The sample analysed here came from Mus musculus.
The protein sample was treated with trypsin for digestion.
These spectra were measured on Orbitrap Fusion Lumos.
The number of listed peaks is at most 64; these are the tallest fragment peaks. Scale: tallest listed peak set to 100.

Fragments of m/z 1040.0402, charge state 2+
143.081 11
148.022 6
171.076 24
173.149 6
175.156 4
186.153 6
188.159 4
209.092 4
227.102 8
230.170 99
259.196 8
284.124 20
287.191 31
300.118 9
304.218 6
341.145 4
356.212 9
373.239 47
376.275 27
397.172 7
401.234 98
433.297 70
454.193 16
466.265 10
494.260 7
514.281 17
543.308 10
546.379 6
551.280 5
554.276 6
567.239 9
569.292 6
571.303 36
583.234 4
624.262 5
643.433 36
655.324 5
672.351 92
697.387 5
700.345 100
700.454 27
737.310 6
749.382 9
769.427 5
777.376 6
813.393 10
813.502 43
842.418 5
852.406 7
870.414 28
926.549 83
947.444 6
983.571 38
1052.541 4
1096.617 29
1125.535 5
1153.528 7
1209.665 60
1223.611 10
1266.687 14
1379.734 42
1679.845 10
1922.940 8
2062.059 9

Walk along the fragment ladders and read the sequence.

At charge 2+, a precursor m/z of 1040.0402 gives a neutral mass of 2078.066 Da.

The y ions, taken from the C-terminus, build up from water plus a proton (19.018):
y1 376.275: +357.257 = K(+229.16)
y2 433.297: +57.022 = G
y3 546.379: +113.082 = L/I
y4 643.433: +97.054 = P
y5 700.454: +57.021 = G
y6 813.502: +113.048 = P(+15.99)
y7 926.549: +113.047 = P(+15.99)
y8 983.571: +57.022 = G
y9 1096.617: +113.046 = P(+15.99)
y10 1209.665: +113.048 = P(+15.99)
y11 1266.687: +57.022 = G
y12 1379.734: +113.047 = P(+15.99)
From the end of the y ladder to the whole peptide (MH+): 699.34 = an unassigned stretch

b series, N-terminal end first, starting from the mass of a proton (1.007):
b1 287.191: +286.184 = G with the terminal +229.16
b2 401.234: +114.043 = N
b3 514.281: +113.047 = P(+15.99)
b4 571.303: +57.022 = G
b5 700.345: +129.042 = E
b6 813.393: +113.048 = P(+15.99)
b7 870.414: +57.021 = G
b(n) 1153.528: +283.114 = a gap (could be P + W, in either order)

Sequence matched: [+229.1629]-GNP[+15.9949]GEP[+15.9949]GP[+15.9949]P[+15.9949]GP[+15.9949]P[+15.9949]GPIGK[+229.1629] (theoretical mass 2078.069 Da). Note that the steps do not separate L from I.

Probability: 0.90
Ions assigned: internal P[+15.9949]G-CO (143.08), internal P[+15.9949]G (171.08), internal P[+15.9949]P[+15.9949] (227.10), tag ion (230.17), a1 (259.20), internal P[+15.9949]GP[+15.9949] (284.12), b1 (287.19), internal P[+15.9949]GE (300.12), internal GP[+15.9949]P[+15.9949]G (341.15), a2 (373.24), y1 (376.28), internal P[+15.9949]GP[+15.9949]P[+15.9949] (397.17), b2 (401.23), y2 (433.30), internal P[+15.9949]GP[+15.9949]P[+15.9949]G (454.19), internal P[+15.9949]P[+15.9949]GPI (494.26), b3 (514.28), a4 (543.31), y3 (546.38), internal P[+15.9949]P[+15.9949]GPIG (551.28), b4-NH3 (554.28), internal P[+15.9949]GP[+15.9949]P[+15.9949]GP[+15.9949] (567.24), b4 (571.30), internal P[+15.9949]GEP[+15.9949]GP[+15.9949] (583.23), y4 (643.43), a5 (672.35), b5 (700.35), y5 (700.45), b6 (813.39), y6 (813.50), a7 (842.42), b7-H2O (852.41), b7 (870.41), y7 (926.55), y8 (983.57), y9 (1096.62), a10 (1125.54), b10 (1153.53), y10 (1209.67), y11 (1266.69), y12 (1379.73)